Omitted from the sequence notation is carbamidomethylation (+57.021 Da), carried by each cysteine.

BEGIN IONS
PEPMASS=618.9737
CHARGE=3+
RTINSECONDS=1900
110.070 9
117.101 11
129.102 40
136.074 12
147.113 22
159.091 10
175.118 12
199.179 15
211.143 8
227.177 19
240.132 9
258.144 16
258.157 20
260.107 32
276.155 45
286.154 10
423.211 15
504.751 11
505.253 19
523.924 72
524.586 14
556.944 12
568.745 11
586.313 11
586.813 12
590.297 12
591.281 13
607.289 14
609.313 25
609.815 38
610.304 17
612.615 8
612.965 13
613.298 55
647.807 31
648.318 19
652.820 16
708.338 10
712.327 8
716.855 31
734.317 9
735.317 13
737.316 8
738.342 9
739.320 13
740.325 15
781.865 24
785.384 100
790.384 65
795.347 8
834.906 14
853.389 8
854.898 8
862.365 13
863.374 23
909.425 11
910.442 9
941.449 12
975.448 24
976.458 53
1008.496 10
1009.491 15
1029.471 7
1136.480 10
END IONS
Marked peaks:
m/z 147.11: y1 +K
m/z 276.16: y2 +E
m/z 652.82: y10++
m/z 716.86: y11++ +Q
m/z 785.38: y12++ +H
m/z 523.92: y12+++
m/z 834.91: y13++ +V
m/z 556.94: y13+++
m/z 286.15: b2 +WV
m/z 423.21: b3 +H
m/z 590.30: b9++
m/z 790.38: b12++ +WVD
m/z 854.90: b13++ +E
m/z 129.10: y1-H2O
m/z 258.14: y2-H2O
m/z 708.34: y11-NH3++
m/z 781.87: b12-NH3++
m/z 258.16: a2
m/z 612.97: prec-H2O+++
m/z 613.30: prec-NH3+++
m/z 110.07: H immonium
m/z 159.09: W immonium
Peptide: WVHQACLQRWVDEK
Confidence: very strong, 99%
Theoretical neutral mass: 1853.8995 Da | Precursor mass error: -0.1 ppm | Share of listed intensity explained: 49% | Cleavages seen: 7 of 13 | Observed mass: 1853.899 Da

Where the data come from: These are HCD spectra. No biological sample was used; the peptides were synthesised.